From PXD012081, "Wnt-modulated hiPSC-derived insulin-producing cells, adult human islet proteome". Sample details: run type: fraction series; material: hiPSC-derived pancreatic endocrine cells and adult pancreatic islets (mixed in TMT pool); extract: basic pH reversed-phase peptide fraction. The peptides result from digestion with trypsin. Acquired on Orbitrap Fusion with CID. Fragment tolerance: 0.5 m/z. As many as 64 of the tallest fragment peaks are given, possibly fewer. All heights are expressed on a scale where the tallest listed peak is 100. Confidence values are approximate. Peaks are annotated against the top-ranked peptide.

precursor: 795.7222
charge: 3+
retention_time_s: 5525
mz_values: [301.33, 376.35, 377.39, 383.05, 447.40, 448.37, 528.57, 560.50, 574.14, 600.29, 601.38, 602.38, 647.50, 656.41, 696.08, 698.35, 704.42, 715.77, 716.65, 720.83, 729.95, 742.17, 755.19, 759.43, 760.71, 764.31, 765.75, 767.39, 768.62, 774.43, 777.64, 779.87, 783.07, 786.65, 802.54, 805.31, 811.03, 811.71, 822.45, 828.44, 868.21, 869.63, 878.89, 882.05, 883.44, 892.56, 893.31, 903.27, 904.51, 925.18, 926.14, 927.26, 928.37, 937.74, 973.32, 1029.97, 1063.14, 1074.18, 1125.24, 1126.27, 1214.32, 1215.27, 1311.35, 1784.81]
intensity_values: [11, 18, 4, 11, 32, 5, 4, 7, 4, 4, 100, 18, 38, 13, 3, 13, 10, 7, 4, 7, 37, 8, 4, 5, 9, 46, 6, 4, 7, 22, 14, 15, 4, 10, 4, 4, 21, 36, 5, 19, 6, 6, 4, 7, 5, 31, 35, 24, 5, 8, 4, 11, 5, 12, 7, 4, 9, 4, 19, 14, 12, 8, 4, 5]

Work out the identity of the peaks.
376.35 (y1), 601.38 (y3), 301.33 (y3^2), 764.31 (y4), 383.05 (y4^2), 927.26 (y5), 742.17 (y9^2), 574.14 (b3), 903.27 (b6), 1063.14 (b7), 1311.35 (b9), 656.41 (b9^2), 729.95 (b10^2), 811.71 (b11^2), 1784.81 (b12), 893.31 (b12^2), 647.50 (b9-H2O^2), 720.83 (b10-H2O^2), 377.39 (y1 13C), 602.38 (y3 13C), 928.37 (y5 13C)

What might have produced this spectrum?
* (tmt)-SQEDTIC(cam)TM(ox)FYYPQK(tmt) [99%]

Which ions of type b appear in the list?
b3, b6, b7, b9, b10, b11 and b12.

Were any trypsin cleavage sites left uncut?
None were missed.

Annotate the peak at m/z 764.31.
m/z 764.31 = y4; the last 4 residues (YPQK), charge 1+.

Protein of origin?
Tyrosine-protein phosphatase non-receptor type 13 (PTPN13, Q12923), residues 1699 to 1713.